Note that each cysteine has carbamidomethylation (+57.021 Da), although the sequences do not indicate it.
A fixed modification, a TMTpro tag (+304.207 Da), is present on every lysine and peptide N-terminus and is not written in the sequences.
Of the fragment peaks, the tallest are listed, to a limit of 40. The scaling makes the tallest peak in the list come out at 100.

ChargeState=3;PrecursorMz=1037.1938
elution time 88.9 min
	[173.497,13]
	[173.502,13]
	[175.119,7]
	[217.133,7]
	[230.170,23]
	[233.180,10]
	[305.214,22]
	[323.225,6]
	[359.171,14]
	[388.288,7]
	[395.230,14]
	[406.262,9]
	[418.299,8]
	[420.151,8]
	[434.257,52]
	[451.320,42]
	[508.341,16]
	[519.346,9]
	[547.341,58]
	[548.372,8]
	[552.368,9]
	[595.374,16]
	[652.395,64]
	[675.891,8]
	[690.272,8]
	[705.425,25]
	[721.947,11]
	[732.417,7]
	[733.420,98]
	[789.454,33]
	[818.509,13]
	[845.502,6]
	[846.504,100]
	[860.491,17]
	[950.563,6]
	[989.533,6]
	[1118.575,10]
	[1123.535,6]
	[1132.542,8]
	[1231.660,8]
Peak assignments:
305.21  tag ion
359.17  int(PFN)
395.23  y5 2+
406.26  a1
434.26  b1
451.32  y1
508.34  y2
519.35  a2
547.34  b2
595.37  y3
652.40  y4
690.27  int(PFNSED)
705.43  a3
733.42  b3
789.45  y5
818.51  a4
846.50  b4
860.49  y6
989.53  y7
1118.58  y8
1123.54  y18-H2O 2+
1132.54  y18 2+
1231.66  y9
Sequences that fit:
- ELWIPFNSEDSQQLEEAHGSGK [0.99]
Mods: only the fixed ones; Formula: C125[13C]14H211N31[15N]4O45; Intensity explained: 80%; Bond coverage: 13 of 21; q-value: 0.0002; Neutral mass: 3108.560 Da

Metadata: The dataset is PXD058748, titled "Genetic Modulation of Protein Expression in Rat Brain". Species: Rattus norvegicus. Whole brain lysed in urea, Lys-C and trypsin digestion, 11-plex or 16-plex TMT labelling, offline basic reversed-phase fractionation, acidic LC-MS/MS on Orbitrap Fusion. Sample details: material: whole brain. The peptides come from proteins digested with trypsin. Measured on Orbitrap Fusion (HCD).